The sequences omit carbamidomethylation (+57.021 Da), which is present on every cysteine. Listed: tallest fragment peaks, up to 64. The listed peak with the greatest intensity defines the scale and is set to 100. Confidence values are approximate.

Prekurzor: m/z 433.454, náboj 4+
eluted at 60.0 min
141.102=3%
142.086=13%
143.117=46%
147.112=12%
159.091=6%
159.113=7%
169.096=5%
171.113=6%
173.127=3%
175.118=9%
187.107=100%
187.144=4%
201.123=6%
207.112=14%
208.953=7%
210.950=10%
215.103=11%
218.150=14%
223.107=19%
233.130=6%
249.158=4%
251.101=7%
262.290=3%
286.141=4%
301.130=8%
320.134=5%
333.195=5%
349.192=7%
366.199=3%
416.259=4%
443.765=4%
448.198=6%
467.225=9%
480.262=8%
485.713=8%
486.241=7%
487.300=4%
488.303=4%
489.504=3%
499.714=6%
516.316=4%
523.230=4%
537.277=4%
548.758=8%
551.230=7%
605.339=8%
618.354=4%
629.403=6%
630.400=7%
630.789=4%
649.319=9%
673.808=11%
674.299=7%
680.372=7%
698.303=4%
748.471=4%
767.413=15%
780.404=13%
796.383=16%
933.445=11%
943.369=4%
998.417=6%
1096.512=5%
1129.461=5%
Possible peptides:
* DVAVSYYHFYHMAK (almost certain, 99%)
Mods: none | Calculated monoisotopic mass: 1729.7923 Da
Peak identities: 147.112 (y1), 187.107 (a2), 201.123 (y2-NH3), 215.103 (b2), 218.150 (y2), 286.141 (b3), 349.192 (y3), 448.198 (int(YHF)), 467.225 (y7++), 548.758 (y8++), 551.230 (int(SYYH)), 649.319 (y5), 673.808 (y10++), 796.383 (y6), 933.445 (y7), 1096.512 (y8)

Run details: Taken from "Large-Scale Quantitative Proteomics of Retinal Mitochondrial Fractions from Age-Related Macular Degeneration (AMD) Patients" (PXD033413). Origin (species): Homo sapiens. Experimental condition: material: retinal pigment epithelium, organelle-enriched fraction; clinical group: early AMD (Minnesota Grading System stage 2). The proteins underwent trypsin digestion. The data come from Orbitrap Fusion Lumos.